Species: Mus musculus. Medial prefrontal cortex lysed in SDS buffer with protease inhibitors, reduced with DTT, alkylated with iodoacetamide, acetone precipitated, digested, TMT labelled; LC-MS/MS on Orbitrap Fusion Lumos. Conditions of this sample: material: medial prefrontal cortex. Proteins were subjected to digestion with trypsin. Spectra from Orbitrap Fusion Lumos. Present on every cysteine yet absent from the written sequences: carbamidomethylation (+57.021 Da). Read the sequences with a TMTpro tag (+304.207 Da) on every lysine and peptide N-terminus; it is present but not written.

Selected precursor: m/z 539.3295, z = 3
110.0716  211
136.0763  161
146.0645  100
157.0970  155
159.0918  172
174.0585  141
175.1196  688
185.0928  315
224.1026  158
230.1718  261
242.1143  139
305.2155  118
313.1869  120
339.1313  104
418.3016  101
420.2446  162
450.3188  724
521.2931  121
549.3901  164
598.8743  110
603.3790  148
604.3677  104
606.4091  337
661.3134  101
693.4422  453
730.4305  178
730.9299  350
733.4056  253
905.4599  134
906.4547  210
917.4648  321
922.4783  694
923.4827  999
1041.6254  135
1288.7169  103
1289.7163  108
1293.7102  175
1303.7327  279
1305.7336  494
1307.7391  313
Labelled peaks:
175.1196  y1 +R
598.8743  y7++
420.2446  b1 +D
604.3677  b3 +AL
733.4056  b4 +E
136.0763  immonium Y
305.2155  cleaved tag
Suggested sequence: DALEIYKR - 90%
PTMs: only the fixed ones | Elemental formula: C61[13C]14H124N14[15N]4O20 | Explained intensity: 16% | Bonds covered: 4 of 7 | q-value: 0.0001 | Species: Mus musculus | Stretches of unproven order: A2-L3, I5-K7